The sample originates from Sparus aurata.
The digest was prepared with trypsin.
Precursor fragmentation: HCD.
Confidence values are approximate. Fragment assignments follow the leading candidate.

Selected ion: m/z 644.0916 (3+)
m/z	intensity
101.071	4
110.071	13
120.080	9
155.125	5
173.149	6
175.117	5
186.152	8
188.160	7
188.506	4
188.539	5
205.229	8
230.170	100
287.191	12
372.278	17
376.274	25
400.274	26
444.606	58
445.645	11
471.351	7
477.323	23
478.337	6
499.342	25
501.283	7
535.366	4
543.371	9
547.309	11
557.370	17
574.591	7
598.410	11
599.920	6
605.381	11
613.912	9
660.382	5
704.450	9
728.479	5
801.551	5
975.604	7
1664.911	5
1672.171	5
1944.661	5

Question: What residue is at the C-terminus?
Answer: Lysine (K)

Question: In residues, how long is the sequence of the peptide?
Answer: Its length is 12 residues.

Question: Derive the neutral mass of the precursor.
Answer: That works out to 1929.253 Da: (m/z − 1.00728) × 3.

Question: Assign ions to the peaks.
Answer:
- 101.071: imm(Q)
- 230.170: cleaved tag
- 287.191: b1
- 372.278: a2
- 376.274: y1
- 400.274: b2
- 471.351: a3
- 477.323: y2
- 478.337: b5^2+
- 499.342: b3
- 557.370: b7^2+
- 598.410: b4
- 605.381: y3
- 613.912: b8^2+
- 704.450: y4
- 975.604: y7

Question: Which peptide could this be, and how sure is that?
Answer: [TMT6plex]-GLVVK[TMT6plex]GTLVQTK[TMT6plex]
Confidence in the match: 99%

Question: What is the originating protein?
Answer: Histone H1 (A0A671WRX3), residues 81 to 92; the same sequence is also encoded elsewhere (other genes: 1).

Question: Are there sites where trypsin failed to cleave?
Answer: The enzyme failed to cut after K5, giving a count of 1.

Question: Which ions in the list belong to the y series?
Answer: y1, y2, y3, y4 and y7.

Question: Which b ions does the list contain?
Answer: b1, b2, b3, b4, b5, b7 and b8.